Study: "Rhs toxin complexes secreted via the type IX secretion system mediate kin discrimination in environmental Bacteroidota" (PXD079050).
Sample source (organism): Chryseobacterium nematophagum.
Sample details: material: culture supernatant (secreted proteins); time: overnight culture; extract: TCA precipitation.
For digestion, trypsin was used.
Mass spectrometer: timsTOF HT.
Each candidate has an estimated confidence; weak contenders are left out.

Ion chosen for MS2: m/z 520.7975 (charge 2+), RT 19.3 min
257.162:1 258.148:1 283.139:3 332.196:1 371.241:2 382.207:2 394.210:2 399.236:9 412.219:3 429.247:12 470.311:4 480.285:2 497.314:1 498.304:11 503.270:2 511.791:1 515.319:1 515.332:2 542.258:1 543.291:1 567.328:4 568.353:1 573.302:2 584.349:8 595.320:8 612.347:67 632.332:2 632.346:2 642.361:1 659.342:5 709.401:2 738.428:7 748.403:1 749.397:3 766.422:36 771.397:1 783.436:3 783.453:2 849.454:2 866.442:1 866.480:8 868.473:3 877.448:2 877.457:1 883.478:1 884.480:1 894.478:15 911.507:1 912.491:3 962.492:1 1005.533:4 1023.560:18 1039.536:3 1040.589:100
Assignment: RIEVNPGQK (prob. 99%)
Explained intensity: 82%; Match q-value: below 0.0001
Identified fragments: 1040.589: prec, 612.347: b5, 766.422: b7, 894.478: b8, 429.247: y4, 498.304: b4, 399.236: b3, 584.349: a5, 595.320: b5-NH3, 866.480: y8-H2O, 738.428: a7, 470.311: a4, 412.219: y4-NH3, 749.397: b7-NH3, 283.139: int. PGQ, 382.207: b3-NH3, 371.241: a3, 877.448: b8-NH3, 709.401: b6, 257.162: y2-H2O, 258.148: y2-NH3, 642.361: y6, 771.397: y7, 332.196: y3, 884.480: y8, 511.791: prec-H2O++, 543.291: y5, 748.403: b7-H2O